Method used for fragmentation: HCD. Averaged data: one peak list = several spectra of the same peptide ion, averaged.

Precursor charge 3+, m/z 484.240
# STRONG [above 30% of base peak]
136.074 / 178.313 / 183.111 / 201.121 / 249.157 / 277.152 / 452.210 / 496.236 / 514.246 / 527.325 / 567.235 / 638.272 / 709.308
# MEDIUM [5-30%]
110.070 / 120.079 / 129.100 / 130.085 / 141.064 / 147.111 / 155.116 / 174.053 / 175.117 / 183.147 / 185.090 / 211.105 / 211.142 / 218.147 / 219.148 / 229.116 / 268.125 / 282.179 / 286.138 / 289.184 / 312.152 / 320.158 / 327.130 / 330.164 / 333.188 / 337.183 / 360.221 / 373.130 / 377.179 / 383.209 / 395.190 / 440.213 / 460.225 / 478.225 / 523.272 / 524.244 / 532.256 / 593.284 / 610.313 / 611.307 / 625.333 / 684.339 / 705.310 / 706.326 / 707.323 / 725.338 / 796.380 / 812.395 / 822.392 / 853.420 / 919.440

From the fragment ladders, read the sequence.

The neutral mass of the precursor (m/z 484.240, 3+) is 1449.698 Da.

With water plus a proton (19.018) as the starting point, the y ladder from the C-terminus reads:
y1 147.111: +128.093 = K
y2 337.183: +190.072 = W(+3.99)
y3 452.210: +115.027 = D
y4 567.235: +115.025 = D
y5 638.272: +71.037 = A
y6 709.308: +71.036 = A
y7 822.392: +113.084 = L/I
y8 919.440: +97.048 = P
Gap between the last y ion and the whole peptide (MH+): 531.27 = an unassigned stretch

For the b series, read from the N-terminus and start from a proton (1.007):
b2 229.116: +228.109 = maybe D + L/I, or E + V, or M + P; order not shown
b3 330.164: +101.048 = T
b5 532.256: +202.092 = maybe A + M, or C + V, or T + T; order not shown

Partial sequence: (228.109 Da)T(202.092 Da)PLAADDW(+3.99)K. L stands for leucine or isoleucine, which have the same mass.

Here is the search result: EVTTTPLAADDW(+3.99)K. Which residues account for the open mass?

228.109: EV, 228.111 by calculation
202.092: TT, 202.095 by calculation
Peptide mass: 1449.699 Da (calculated).

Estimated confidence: 99%
Assignments:
y6: 709.308
y5: 638.272
b5-H2O: 514.246
y4: 567.235
a2: 201.121
y3: 452.210
y2: 337.183
y8++: 460.225
y1-H2O: 129.100
y7: 822.392
y8: 919.440
y1: 147.111
y2-NH3: 320.158
b3-H2O: 312.152
b5: 532.256
y1-NH3: 130.085
b2-H2O: 211.105
b3: 330.164
int PLA: 282.179
b2: 229.116
int AADD: 373.130